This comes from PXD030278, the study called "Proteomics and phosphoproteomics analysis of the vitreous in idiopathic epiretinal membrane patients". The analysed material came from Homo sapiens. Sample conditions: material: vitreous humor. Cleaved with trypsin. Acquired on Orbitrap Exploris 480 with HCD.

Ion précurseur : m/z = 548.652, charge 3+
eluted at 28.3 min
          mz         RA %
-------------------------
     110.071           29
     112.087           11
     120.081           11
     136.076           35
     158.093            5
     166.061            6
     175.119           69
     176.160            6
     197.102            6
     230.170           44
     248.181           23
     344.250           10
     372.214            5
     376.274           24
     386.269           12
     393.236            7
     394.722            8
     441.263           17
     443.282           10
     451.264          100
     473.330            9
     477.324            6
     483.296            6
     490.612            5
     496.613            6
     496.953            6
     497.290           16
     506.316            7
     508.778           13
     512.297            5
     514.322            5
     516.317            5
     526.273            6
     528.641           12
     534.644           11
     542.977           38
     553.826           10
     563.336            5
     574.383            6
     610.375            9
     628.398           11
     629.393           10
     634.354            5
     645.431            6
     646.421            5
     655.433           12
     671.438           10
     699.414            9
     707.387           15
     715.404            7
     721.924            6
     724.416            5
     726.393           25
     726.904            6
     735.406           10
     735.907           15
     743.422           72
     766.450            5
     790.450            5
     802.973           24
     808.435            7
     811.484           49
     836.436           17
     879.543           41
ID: (tmt)-RIEDIHLLVER, carrying a sodium ion in place of a proton (+21.982 Da) at an undetermined site
How sure: fairly high, 90%
Protein's organism: Homo sapiens; Precursor neutral mass: 1642.934 Da
What each peak is: 175.12 y1 | 394.72 y6++ | 451.26 y7++ | 508.78 y8++ | 386.27 b1 | 628.40 b3 | 743.42 b4 | 372.21 b4++ | 497.29 b6++ | 553.83 b7++ | 610.38 b8++ | 735.41 b10++ | 158.09 y1-NH3 | 634.35 y5-NH3 | 726.39 b4-NH3 | 726.90 b10-NH3++ | 542.98 parent-NH3+++ | 110.07 immonium H | 112.09 immonium R-NH3 | 230.17 cleaved tag | 735.91 b10++ isotope